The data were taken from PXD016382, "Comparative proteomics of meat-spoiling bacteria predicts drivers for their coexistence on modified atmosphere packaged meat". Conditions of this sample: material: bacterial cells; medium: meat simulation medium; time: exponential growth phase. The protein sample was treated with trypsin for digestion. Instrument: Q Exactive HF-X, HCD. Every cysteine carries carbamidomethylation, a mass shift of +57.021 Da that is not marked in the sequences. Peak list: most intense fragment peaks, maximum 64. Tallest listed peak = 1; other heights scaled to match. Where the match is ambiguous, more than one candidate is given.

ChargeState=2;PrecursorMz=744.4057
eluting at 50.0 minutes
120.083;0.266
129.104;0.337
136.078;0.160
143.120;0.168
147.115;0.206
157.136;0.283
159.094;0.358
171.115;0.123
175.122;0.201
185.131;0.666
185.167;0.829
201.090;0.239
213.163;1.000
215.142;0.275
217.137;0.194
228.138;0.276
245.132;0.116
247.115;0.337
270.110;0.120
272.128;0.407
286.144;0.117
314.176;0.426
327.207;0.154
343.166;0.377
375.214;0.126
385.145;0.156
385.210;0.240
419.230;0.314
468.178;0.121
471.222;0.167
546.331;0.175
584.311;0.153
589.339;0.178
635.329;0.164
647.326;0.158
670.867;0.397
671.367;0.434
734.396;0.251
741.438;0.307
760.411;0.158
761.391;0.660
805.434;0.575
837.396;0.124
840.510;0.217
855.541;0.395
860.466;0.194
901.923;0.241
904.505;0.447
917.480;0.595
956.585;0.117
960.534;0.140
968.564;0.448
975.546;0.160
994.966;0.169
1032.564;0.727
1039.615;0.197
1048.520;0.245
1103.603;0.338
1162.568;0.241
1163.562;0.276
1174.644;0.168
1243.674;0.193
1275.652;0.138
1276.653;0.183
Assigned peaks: {"a2": 157.136, "y1": 175.122, "b2": 185.131, "int. GAV": 228.138, "int. AEA": 272.128, "b3": 314.176, "int. AEAA": 343.166, "b4": 385.210, "b7": 584.311, "y5": 635.329, "y6": 734.396, "y7-CH4SO": 741.438, "y7": 805.434, "y8-CH4SO": 840.510, "y8": 904.505, "y10-CH4SO": 968.564, "y9": 975.546, "y10": 1032.564, "y11": 1103.603, "y12": 1174.644}
Best hit: IAEAAGAVAVM[+15.9949]ALER
Conf.: secure
Chemical formula: C63H110N18O21S; Calculated monoisotopic mass: 1486.7814 Da; Intensity explained: 37%; Bond coverage: 10 of 14; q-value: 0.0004; Order not shown by the fragments: I1-A2, M11-E14